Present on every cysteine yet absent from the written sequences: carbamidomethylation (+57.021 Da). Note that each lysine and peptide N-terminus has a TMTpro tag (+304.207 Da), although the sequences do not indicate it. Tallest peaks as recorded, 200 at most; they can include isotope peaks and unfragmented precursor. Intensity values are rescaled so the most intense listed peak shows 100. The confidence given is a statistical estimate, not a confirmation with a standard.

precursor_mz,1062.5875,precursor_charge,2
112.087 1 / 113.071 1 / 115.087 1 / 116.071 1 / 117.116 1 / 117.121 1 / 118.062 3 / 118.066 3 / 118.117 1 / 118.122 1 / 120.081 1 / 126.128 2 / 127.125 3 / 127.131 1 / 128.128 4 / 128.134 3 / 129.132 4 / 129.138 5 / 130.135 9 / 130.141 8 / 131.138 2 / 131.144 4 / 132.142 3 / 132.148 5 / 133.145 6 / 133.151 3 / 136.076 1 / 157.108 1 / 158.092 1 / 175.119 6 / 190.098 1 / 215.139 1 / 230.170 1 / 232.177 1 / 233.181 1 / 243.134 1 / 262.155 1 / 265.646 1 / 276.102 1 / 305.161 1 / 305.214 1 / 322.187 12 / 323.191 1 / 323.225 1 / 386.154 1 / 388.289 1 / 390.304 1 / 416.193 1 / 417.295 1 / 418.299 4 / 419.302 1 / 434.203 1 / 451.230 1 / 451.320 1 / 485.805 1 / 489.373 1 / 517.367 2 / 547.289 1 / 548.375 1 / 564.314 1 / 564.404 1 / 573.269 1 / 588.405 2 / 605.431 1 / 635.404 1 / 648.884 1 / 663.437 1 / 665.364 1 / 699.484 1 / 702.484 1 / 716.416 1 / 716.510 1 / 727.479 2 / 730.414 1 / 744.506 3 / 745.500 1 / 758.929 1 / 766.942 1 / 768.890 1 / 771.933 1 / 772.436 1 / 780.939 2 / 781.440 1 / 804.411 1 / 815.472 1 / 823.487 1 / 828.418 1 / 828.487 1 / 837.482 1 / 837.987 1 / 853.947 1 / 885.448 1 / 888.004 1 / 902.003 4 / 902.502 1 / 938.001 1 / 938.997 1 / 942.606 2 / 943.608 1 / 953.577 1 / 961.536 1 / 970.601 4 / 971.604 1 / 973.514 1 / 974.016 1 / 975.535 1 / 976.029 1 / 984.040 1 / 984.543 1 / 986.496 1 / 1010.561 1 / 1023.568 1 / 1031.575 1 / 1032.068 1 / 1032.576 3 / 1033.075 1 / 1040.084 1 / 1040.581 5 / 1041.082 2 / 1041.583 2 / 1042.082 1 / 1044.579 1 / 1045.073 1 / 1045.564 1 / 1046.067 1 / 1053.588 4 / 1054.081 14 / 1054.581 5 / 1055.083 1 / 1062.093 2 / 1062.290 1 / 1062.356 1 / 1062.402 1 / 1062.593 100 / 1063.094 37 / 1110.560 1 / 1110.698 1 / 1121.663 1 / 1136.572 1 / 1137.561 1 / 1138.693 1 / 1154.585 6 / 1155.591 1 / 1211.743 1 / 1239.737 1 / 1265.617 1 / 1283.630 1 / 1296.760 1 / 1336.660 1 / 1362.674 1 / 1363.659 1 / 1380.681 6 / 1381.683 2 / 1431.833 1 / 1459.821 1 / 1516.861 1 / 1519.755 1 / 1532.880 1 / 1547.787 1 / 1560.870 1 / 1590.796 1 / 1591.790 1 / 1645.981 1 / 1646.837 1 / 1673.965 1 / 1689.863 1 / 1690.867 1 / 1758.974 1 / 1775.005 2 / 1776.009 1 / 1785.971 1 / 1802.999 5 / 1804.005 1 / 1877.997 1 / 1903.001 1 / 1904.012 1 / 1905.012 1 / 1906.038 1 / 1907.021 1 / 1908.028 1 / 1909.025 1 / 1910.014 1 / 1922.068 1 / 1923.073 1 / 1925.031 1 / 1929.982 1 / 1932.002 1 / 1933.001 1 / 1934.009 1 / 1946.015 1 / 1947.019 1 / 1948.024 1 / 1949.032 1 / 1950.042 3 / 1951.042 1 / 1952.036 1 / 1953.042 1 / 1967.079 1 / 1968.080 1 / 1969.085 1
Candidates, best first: {"LVARPEPATGYTLEFR": "90%"}
Modified residues: only the fixed ones
Formula: C91[13C]7H155N23[15N]2O27
Calculated mass: 2123.1700 Da
Share of listed intensity explained: 83%
Bonds covered: 14 of 15
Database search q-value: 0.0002
Protein match: Fascin (FSCN1, Q16658)
Location: 202-217
Organism: Homo sapiens
Measured neutral mass: 2123.160 Da
Residues whose order the peaks leave open: P7-A8
Peak annotations: 1062.593 precursor^2, 1063.094 precursor^2 M+1, 1054.081 precursor-17^2, 322.187 y2, 130.135 tag reporter, 130.141 tag reporter, 175.119 y1, 1380.681 y12, 1154.585 y10, 133.145 tag reporter, 132.148 tag reporter, 1054.581 precursor-17^2 M+1, 1802.999 b14, 129.138 tag reporter, 128.128 tag reporter, 970.601 b6, 131.144 tag reporter, 418.299 b1, 129.132 tag reporter, 1053.588 precursor-18^2, 902.003 b14^2, 133.151 tag reporter, 132.142 tag reporter, 128.134 tag reporter, 744.506 b4, 127.125 tag reporter, 131.138 tag reporter, 1775.005 a14, 517.367 b2, 780.939 b12^2, 126.128 tag reporter, 727.479 b4-17, 942.606 a6, 1381.683 y12 M+1, 588.405 b3, 1804.005 b14 M+1, 305.161 y2-17, 837.482 b13^2, 1155.591 y10 M+1, 305.214 intact tag, 158.092 y1-17, 390.304 a1, 975.535 b15^2, 902.502 b14^2 M+1, 730.414 b11^2, 953.577 b6-17, 1590.796 y14-17, 1689.863 y15-17, 112.087 immonium R-17, 716.510 a4, 127.131 tag reporter, 971.604 b6 M+1, 564.314 y4, 771.933 b12-18^2, 885.448 y7, 1431.833 a11, 451.230 y3, 976.029 b15^2 M+1, 323.191 y2 M+1, 1362.674 y12-18, 1776.009 a14 M+1, 781.440 b12^2 M+1, 1673.965 b13, 1519.755 y13-17, 1560.870 b12, 1459.821 b11, 120.081 immonium F, 853.947 y15^2, 986.496 y8, 1532.880 a12, 768.890 y13^2, 665.364 y5, 804.411 y14^2, 1137.561 y10-17, 434.203 y3-17, 1690.867 y15-17 M+1, 837.987 b13^2 M+1, 157.108 y1-18, 1239.737 b9, 215.139 int TL, 1138.693 b8, 1363.659 y12-17, 1785.971 b14-17, 1296.760 b10, 1110.698 a8, 943.608 a6 M+1, 1136.572 y10-18, 1055.083 precursor-17^2 M+2, 1211.743 a9, 648.884 b10^2, 547.289 y4-17, 243.134 int LE, 489.373 a2, 1283.630 y11, 1265.617 y11-18, 828.418 y6, 1121.663 b8-17, 1591.790 y14-17 M+1, 419.302 b1 M+1, 136.076 immonium Y, 772.436 b12-18^2 M+1

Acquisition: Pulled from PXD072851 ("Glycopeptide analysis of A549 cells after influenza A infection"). Sample conditions: organism: Homo sapiens; influenza A virus; strain: A549; material: cells; fraction: F14. The peptides result from digestion with trypsin. How were the ions fragmented? By HCD.